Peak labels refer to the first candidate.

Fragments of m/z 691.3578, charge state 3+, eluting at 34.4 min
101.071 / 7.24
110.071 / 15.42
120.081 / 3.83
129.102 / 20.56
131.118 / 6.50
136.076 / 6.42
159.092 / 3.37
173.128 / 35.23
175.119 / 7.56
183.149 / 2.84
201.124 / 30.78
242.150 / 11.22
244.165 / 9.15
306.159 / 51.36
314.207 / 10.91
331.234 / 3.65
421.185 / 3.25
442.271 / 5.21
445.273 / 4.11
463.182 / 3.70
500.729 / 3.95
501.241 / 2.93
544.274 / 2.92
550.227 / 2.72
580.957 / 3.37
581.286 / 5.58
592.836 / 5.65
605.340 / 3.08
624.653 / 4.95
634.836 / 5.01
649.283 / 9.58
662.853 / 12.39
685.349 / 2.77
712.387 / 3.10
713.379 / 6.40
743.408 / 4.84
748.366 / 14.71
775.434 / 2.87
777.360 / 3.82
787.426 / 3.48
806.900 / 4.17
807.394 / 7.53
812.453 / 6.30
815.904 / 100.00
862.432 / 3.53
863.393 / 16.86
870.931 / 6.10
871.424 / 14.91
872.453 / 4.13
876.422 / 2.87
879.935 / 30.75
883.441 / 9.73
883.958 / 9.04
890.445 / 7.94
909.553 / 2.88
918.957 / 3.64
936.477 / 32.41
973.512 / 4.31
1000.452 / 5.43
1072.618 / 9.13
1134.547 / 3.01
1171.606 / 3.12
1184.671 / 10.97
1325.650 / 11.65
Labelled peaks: y13^2 at 815.904, y2 at 306.159, a2 at 173.128, y15^2 at 936.477, b2 at 201.124, y14^2 at 879.935, y7 at 863.393, immonium H at 110.071, y14-NH3^2 at 871.424, y6 at 748.366, b11^2 at 662.853, int(LQ) at 242.150, b3 at 314.207, b9 at 1072.618, b15^2 at 883.958, y1 at 175.119, y13-NH3^2 at 807.394, immonium Q at 101.071, immonium Y at 136.076, y14-H2O^2 at 870.931, y8 at 1000.452, b4 at 442.271, y15^3 at 624.653, y13-H2O^2 at 806.900, y8^2 at 500.729, y3 at 421.185, b12^2 at 712.387, b10^2 at 605.340, b8 at 909.553, precursor-H2O^3 at 685.349, y4 at 550.227
Possible peptides:
- SLLQPTRLYHDVVEDMR (prob. 99%)
Calculated mass: 2071.0521 Da
Precursor error: -0.2 ppm
Cleavages seen: 12 of 16
Order not fixed by the main ion series: S1-L2, P5-L8

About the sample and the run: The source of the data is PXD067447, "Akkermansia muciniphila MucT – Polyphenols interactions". The material is from Akkermansia muciniphila ATCC BAA-835. Protease: trypsin. Instrument = Orbitrap Exploris 480; fragmentation = HCD.